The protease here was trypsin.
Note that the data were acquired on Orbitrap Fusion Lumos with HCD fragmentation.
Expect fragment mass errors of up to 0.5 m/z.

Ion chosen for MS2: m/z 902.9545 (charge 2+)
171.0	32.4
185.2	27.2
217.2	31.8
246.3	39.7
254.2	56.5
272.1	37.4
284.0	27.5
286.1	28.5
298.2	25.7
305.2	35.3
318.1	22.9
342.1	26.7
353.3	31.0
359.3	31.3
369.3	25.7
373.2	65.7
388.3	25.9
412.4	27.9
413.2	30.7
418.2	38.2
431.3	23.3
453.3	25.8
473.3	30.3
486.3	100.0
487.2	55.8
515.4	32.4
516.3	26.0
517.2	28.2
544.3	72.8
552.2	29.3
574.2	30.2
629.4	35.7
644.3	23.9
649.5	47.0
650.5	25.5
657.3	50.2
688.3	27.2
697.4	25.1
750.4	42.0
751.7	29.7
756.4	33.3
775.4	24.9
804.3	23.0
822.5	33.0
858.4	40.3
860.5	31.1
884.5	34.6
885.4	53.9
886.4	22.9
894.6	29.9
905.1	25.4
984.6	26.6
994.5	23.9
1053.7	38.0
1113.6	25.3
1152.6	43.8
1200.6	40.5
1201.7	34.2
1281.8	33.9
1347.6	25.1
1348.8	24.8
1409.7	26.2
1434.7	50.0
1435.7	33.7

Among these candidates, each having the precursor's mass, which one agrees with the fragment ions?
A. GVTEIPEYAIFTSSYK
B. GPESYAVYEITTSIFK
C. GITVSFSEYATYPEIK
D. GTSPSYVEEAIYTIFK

C: GITVSFSEYATYPEIK.

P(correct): 99%
Identified fragments: 486.3 [y4], 649.5 [y5], 750.4 [y6], 1113.6 [y9], 1200.6 [y10], 1347.6 [y11], 1434.7 [y12], 171.0 [b2], 272.1 [b3], 254.2 [b3-H2O], 984.6 [y8 or b9], 650.5 [y5 iso1], 1201.7 [y10 iso1], 1435.7 [y12 iso1]